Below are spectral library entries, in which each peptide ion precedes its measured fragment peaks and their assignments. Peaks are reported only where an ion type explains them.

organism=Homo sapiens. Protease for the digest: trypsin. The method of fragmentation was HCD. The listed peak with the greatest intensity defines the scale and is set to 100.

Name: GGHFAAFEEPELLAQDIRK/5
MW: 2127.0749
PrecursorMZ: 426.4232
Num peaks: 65
101.071 4 imm Q
102.055 47 imm E
110.072 17 imm H
120.081 100 imm F
129.102 4 y1-H2O
130.087 3 y1-NH3
147.113 4 y1
157.134 11 internal-LA-CO
185.129 6 internal-LA
191.118 8 internal-FA-CO
199.108 15 internal-EP-CO
199.181 19 internal-LL-CO
200.102 6 internal-AQ
208.653 5 y3²⁺
209.092 7 internal-EP-H2O
215.139 5 internal-EL-CO
219.113 4 internal-FA
227.103 35 internal-EP
227.175 10 internal-LL
231.096 3 internal-EE-CO
234.098 3 b3-H2O
241.082 11 internal-EE-H2O
243.134 4 internal-EL
249.124 10 internal-FE-CO
252.109 12 b3
259.092 7 internal-EE
277.118 11 internal-FE
285.135 2 internal-HF
286.188 3 y2-NH3
303.214 6 y2
315.132 3 internal-AQD
321.191 9 y5-H2O²⁺
321.683 13 y5-NH3²⁺
330.195 6 y5²⁺
338.133 9 internal-EEP-H2O
340.187 10 internal-PEL
356.146 2 internal-EEP
365.714 36 y6²⁺
371.182 4 a4
394.900 11 y10³⁺
399.177 9 b4
409.186 3 b8²⁺
416.298 38 y3
422.256 36 y7²⁺
442.221 5 a5
453.272 3 internal-PELL
470.215 16 b5
478.798 15 y8²⁺
513.256 8 a6
523.239 4 b6-H2O
531.329 23 y4
534.315 7 y9-H2O²⁺
534.816 9 y9-H2O²⁺ 13C
541.251 26 b6
543.319 3 y9²⁺
543.823 3 y9²⁺ 13C
591.846 8 y10²⁺
659.384 19 y5
688.319 19 b7
713.399 3 y6-NH3
730.421 37 y6
789.365 3 a8
817.362 12 b8
843.504 11 y7
946.405 9 b9
Reliability: almost certain, 99%

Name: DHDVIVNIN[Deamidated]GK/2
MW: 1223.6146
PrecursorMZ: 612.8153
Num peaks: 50
110.072 15 imm H
129.102 14 y1-H2O
130.086 6 y1-NH3
147.113 9 y1
186.123 8 y2-H2O
187.108 5 y2-NH3
200.139 2 internal-NI-CO
204.134 48 y2
213.160 3 internal-VI
214.119 5 internal-VN
215.103 3 internal-DV
225.098 19 a2
228.134 2 internal-NI
235.083 9 b2-H2O
253.093 100 b2
301.151 8 y3-H2O
302.135 3 y3-NH3
319.161 48 y3
327.202 9 internal-IVN
328.186 8 internal-DVI
350.109 19 b3-H2O
352.161 3 internal-HDV
368.120 66 b3
414.232 6 y4-H2O
426.270 3 internal-VIVN
427.253 5 internal-DVIV
432.245 13 y4
439.193 10 a4
442.231 5 internal-VNIN[Deamidated]
449.177 7 b4-H2O
465.245 3 internal-HDVI
467.188 48 b4
529.260 5 y5-NH3
546.290 23 y5
552.278 5 a5
555.305 17 y10²⁺
562.263 6 b5-H2O
580.273 29 b5
603.810 14 p-H2O²⁺
628.333 3 y6-NH3
645.356 24 y6
679.343 13 b6
758.442 28 y7
775.374 3 b7-H2O
793.384 14 b7
857.509 20 y8
906.470 8 b8
954.521 5 y9-H2O
972.537 33 y9
1021.491 3 b9
Reliability: almost certain, 99%

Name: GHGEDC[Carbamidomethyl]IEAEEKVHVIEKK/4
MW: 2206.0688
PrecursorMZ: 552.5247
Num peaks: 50
129.102 100 y1-H2O
130.086 14 y1-NH3
133.043 10 imm C(cam)
147.113 23 y1
167.092 8 a2
173.092 10 internal-EA-CO
183.076 6 internal-EA-H2O
195.087 21 b2
201.087 12 internal-EA
237.135 4 internal-VH
240.134 26 internal-EK-H2O
243.134 6 internal-IE
248.593 4 b5²⁺
252.109 6 b3
257.197 4 y2-H2O
258.145 8 internal-EK
275.207 30 y2
312.119 4 internal-EAE-H2O
319.604 6 b6-H2O²⁺
328.608 8 b6²⁺
330.129 5 internal-EAE
336.203 6 internal-VHV
350.219 6 internal-HVI
381.153 6 b4
386.240 6 y3-H2O
404.249 13 y3
478.168 11 b5-H2O
479.261 7 internal-HVIE
486.253 5 internal-EEKV
490.816 4 y8²⁺
496.178 25 b5
517.335 18 y4
546.334 8 y9-H2O²⁺
555.336 9 y9²⁺
610.854 12 y10-H2O²⁺
616.401 11 y5
619.863 9 y10²⁺
628.216 10 a6
638.198 10 b6-H2O
655.375 24 y11²⁺
656.208 97 b6
710.892 25 y12-H2O²⁺
719.899 29 y12²⁺
735.456 4 y6-H2O
741.297 9 a7
753.461 31 y6
769.292 15 b7
852.531 15 y7
898.335 8 b8
980.632 6 y8
Reliability: almost certain, 99%